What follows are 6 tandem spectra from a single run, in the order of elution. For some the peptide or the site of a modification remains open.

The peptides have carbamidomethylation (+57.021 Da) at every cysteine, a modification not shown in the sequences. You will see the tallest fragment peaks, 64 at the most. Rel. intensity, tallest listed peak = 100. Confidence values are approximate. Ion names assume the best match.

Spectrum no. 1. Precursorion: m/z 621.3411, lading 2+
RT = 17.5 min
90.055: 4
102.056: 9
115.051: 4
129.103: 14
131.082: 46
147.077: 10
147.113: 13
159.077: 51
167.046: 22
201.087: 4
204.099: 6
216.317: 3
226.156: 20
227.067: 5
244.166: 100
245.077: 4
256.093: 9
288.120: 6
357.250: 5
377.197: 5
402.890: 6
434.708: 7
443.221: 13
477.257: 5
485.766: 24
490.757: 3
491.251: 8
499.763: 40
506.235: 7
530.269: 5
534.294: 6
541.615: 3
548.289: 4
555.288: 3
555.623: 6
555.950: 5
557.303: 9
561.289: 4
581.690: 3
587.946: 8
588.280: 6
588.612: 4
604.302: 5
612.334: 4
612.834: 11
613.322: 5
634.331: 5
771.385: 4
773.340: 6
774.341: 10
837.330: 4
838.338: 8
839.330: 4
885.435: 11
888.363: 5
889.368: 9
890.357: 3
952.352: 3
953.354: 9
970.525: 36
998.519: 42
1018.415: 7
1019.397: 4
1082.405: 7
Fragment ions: -
Best hit: unidentified
Neutral mass: 1240.668 Da

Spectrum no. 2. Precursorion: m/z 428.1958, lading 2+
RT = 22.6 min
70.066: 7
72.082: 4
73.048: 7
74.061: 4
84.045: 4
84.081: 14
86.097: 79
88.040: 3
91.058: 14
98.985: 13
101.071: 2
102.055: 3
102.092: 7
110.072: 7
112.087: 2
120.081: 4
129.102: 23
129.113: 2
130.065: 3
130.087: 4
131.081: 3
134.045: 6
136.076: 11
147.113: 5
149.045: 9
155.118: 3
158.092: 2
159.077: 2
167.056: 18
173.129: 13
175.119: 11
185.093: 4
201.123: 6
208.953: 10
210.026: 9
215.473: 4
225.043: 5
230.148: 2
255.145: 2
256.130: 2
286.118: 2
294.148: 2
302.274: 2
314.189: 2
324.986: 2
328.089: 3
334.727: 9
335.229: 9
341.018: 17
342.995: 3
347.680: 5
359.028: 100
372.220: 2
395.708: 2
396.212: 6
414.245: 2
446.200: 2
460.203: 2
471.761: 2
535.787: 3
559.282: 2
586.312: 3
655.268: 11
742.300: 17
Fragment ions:
86.097 immonium L/I
742.300 y6
173.129 a2
136.076 immonium Y
655.268 y5
201.123 b2
134.045 y1
88.040 immonium D
559.282 b5
446.200 int SSRD
112.087 immonium R-NH3
129.113 immonium R
Best hit: LSSRDYD
Probability correct: 45%
Neutral mass: 854.377 Da

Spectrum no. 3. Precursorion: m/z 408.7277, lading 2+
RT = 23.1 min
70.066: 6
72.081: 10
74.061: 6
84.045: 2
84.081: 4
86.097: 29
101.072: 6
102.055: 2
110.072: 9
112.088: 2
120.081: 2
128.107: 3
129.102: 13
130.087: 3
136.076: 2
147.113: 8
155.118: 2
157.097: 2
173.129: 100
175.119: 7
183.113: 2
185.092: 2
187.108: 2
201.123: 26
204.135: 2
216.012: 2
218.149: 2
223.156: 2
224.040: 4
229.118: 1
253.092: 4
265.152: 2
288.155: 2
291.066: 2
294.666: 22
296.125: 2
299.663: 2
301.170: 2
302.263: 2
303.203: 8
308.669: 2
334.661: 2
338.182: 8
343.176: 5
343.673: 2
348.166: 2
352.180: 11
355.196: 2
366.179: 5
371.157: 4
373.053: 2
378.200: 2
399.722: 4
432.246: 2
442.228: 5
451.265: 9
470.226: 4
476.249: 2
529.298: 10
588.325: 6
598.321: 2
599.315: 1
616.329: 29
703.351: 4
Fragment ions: -
Best hit: no peptide assigned
Neutral mass: 815.441 Da

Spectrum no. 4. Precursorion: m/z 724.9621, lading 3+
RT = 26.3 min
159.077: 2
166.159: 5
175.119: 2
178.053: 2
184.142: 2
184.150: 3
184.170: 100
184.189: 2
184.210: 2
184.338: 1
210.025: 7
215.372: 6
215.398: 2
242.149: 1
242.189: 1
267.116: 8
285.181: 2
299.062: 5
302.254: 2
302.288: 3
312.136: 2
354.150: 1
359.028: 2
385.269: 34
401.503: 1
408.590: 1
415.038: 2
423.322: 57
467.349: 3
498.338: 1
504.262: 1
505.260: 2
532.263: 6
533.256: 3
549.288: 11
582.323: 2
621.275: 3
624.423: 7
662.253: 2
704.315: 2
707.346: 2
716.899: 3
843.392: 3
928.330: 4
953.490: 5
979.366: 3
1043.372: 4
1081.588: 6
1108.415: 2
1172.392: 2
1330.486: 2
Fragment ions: -
Best hit: unassigned
Neutral mass: 2171.864 Da

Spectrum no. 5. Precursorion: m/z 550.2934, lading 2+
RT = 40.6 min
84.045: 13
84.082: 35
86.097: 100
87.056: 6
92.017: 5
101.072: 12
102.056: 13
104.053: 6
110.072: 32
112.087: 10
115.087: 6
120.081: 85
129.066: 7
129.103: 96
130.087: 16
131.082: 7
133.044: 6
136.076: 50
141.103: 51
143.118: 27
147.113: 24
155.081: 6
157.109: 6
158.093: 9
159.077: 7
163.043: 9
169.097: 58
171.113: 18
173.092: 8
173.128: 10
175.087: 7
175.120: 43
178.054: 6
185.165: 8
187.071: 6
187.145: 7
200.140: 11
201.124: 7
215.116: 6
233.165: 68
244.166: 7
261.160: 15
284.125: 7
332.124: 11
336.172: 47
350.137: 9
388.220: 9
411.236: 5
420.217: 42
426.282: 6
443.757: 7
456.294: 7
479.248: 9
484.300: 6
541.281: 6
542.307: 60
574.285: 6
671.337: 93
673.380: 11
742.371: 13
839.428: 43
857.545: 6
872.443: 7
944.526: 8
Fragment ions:
86.097 immonium L/I
129.103 y1-H2O
671.337 y7
120.081 immonium F
233.165 a2
169.097 int PA
141.103 int PA-CO
336.172 y7++
839.428 y9
420.217 y9++
84.082 immonium K-NH3
147.113 y1
130.087 y1-NH3
261.160 b2
84.045 immonium E-H2O
102.056 immonium E
742.371 y8
388.220 y4
284.125 int PGE
159.077 int GE-CO
187.071 int GE
574.285 y6
155.081 int PG
411.236 b4-H2O
Best hit: FLPAPGEGPSK
Probability correct: 95%
PTMs: none | Bonds covered: 6 of 10 | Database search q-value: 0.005 | Neutral mass: 1098.572 Da

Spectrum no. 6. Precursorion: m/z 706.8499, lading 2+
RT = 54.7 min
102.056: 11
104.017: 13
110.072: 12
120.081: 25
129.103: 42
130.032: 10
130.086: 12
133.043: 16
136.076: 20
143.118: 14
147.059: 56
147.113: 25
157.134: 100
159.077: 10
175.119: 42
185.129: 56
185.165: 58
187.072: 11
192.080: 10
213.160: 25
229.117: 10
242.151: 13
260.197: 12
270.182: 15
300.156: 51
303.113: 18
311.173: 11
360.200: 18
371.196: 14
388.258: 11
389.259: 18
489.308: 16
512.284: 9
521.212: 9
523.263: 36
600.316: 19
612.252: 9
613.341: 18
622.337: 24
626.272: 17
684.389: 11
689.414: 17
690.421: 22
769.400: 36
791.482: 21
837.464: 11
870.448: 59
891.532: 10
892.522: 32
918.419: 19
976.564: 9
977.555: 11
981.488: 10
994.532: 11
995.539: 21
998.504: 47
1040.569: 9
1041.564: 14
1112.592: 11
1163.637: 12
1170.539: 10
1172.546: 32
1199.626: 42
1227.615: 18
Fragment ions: -
Best hit: unassigned
Neutral mass: 1411.685 Da

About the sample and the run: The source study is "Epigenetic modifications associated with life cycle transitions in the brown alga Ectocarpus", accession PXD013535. The sample derives from Ectocarpus siliculosus. Sample conditions: strain: Ec32; material: histones from isolated nuclei; extract: acid-extracted histones, SDS-PAGE gel band, protease digest. Protease for the digest: trypsin. The instrument in this experiment was Q Exactive HF-X; ions were fragmented by HCD.